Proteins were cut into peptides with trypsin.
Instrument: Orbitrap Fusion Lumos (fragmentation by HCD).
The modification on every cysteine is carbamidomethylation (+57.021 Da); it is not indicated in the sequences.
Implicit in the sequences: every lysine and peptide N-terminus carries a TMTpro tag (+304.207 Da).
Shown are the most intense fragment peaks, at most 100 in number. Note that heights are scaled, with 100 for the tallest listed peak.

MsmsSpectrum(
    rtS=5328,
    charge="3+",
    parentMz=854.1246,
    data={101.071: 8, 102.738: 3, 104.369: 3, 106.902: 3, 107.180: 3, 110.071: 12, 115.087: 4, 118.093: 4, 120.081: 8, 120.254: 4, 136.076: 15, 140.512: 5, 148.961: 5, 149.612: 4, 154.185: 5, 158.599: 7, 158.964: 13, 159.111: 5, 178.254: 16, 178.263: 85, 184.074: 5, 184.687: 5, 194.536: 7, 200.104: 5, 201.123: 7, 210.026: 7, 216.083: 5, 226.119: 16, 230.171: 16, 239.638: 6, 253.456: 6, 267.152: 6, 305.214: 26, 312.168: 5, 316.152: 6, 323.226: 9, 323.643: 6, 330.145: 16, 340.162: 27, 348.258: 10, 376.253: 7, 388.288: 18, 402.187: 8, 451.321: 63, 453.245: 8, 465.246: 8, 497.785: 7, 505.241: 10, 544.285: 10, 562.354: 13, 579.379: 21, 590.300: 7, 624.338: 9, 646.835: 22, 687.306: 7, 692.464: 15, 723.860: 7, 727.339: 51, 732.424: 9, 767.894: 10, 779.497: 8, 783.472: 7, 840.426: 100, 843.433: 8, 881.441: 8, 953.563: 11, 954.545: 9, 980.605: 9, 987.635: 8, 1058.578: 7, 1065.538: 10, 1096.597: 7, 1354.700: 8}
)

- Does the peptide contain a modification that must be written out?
  Nope.

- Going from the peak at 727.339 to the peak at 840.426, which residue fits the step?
  The match is leucine or isoleucine (L/I): gap 113.087, residue mass 113.084.

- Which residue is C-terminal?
  K, that is, lysine.

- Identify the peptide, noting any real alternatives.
  CFDLPQNLSEVSSSLQK (high, 99%)

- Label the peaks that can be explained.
  101.071 is Imm-Q; 120.081 is Imm-F; 305.214 is intact tag; 316.152 is int. SEV; 340.162 is int. PQN; 451.321 is y1; 453.245 is int. LPQN; 465.246 is b1; 562.354 is y2-NH3; 579.379 is y2; 692.464 is y3; 727.339 is b3; 779.497 is y4; 840.426 is b4; 953.563 is y6; 1065.538 is b6